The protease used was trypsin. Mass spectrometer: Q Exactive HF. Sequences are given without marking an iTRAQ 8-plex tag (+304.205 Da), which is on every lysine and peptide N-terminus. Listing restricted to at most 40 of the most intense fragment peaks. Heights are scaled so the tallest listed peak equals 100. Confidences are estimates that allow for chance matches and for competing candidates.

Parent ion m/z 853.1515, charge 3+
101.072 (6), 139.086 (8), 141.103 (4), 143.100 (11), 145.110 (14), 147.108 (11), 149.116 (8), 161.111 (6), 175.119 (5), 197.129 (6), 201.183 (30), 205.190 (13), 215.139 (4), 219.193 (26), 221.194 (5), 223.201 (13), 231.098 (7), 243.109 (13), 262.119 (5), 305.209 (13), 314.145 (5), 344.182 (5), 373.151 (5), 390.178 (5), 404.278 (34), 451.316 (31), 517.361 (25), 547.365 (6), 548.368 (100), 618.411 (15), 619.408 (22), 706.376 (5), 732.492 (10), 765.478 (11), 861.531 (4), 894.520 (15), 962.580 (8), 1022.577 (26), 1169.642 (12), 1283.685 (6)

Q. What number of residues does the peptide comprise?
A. Length: 17 residues.

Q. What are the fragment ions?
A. y1 = 451.316, y2 = 548.368, y3 = 619.408, y4 = 732.492, y5 = 861.531, y6 = 962.580, b1 = 404.278, b2 = 517.361, b3 = 618.411, b4 = 765.478, b5 = 894.520, b6 = 1022.577, b7 = 1169.642, b8 = 1283.685, IT-H2O internal = 197.129, IT internal = 215.139, TE internal = 231.098, NQ internal = 243.109, FN internal = 262.119, NQA internal = 314.145, LTE internal = 344.182, QFN internal = 390.178, imm. Q = 101.072, tag ion = 305.209

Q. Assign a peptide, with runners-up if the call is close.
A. VITFEQFNQALTELAPK
Probability correct: 99%